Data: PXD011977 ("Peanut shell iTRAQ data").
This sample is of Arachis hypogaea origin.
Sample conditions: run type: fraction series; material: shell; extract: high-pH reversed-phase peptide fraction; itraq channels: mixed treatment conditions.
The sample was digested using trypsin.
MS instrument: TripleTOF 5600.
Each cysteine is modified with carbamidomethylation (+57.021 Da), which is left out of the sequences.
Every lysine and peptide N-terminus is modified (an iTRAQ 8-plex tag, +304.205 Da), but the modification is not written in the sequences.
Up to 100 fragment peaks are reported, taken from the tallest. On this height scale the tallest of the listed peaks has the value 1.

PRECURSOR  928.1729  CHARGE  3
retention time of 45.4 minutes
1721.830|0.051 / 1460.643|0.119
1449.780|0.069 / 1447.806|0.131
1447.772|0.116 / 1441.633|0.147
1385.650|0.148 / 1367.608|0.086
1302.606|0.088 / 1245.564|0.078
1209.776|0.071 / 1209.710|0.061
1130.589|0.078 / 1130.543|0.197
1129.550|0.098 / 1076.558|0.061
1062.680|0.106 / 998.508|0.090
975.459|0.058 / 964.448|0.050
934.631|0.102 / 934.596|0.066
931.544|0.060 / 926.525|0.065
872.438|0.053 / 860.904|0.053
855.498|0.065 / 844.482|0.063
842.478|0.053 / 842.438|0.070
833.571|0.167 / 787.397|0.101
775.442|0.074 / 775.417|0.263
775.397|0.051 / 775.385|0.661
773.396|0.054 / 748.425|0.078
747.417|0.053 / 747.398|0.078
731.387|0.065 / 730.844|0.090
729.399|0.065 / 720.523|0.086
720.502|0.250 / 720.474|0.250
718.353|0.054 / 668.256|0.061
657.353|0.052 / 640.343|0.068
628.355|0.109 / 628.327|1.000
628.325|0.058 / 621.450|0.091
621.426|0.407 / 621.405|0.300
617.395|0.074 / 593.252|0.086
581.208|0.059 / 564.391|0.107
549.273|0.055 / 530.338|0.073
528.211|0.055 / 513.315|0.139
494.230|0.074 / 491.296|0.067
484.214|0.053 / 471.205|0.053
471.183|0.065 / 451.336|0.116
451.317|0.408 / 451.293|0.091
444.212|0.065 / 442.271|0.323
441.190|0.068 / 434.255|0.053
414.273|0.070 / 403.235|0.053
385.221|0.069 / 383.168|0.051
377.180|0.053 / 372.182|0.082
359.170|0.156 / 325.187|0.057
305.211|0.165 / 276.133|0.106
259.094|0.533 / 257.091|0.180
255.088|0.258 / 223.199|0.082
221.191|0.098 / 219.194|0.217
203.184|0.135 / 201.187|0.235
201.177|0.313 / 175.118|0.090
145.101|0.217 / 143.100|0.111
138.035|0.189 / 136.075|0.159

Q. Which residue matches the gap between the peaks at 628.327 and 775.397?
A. The peaks are 147.070 apart, matching phenylalanine (F) with residue mass 147.068.

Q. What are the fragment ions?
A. 451.32 y1 +K, 564.39 y2 +L, 621.43 y3 +G, 720.50 y4 +V, 833.57 y5 +I, 934.63 y6 +T, 1062.68 y7 +Q, 442.27 b1 +H, 513.32 b2 +A, 628.33 b3 +D, 775.40 b4 +F, 1130.54 b8, 1245.56 b9 +N[Deamidated], 1302.61 b10 +G, 1460.64 b12 +TG, 730.84 b12^2, 787.40 b13^2 +L, 860.90 b14^2 +F, 975.46 b16^2 +QT, 998.51 b7-H2O, 1385.65 b11-H2O, 414.27 a1, 359.17 int(FQT-H2O), 377.18 int(FQT), 471.18 int(PGSNN[Deamidated]), 305.21 intact tag

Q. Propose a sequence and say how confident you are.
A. HADFPGSNN[Deamidated]GTGLFQTIVGLK (prob. 95%)

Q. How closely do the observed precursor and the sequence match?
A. Compared with the calculated m/z (928.1710), the error amounts to +2.1 ppm.

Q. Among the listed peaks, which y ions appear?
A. y1, y2, y3, y4, y5, y6 and y7.